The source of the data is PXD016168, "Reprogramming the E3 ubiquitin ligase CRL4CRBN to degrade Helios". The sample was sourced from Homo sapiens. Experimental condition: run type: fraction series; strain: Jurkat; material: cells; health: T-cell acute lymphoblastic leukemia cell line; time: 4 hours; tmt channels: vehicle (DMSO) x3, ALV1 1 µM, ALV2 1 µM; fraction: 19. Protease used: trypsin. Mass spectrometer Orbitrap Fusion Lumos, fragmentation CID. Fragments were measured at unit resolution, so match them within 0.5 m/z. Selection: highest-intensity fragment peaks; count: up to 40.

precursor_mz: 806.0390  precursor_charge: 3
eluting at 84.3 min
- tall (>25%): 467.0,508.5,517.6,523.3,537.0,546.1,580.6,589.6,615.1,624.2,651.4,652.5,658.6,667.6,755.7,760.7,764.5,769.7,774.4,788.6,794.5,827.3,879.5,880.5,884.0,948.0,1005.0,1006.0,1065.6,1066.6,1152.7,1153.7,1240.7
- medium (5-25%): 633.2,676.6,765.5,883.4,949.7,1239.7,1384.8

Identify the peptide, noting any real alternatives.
{"[+229.1629]-YDHSEATGSSSWDIQNSFR": 0.99}

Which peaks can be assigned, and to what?
467.0 b(6)^2, 517.6 b(7)^2, 523.3 y(4), 546.1 b(8)^2, 589.6 b(9)^2, 633.2 b(10)^2, 651.4 y(5), 676.6 b(11)^2, 764.5 y(6), 765.5 y(6) 13C, 769.7 b(12)^2, 827.3 b(13)^2, 879.5 y(7), 880.5 y(7) 13C, 883.4 b(14)^2, 1065.6 y(8), 1066.6 y(8) 13C, 1152.7 y(9), 1239.7 y(10)

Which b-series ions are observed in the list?
b6, b7, b8, b9, b10, b11, b12, b13 and b14.

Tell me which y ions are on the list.
y4, y5, y6, y7, y8, y9 and y10.

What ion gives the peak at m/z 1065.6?
The ion y(8) accounts for m/z 1065.6: the last 8 residues (WDIQNSFR), charge 1+.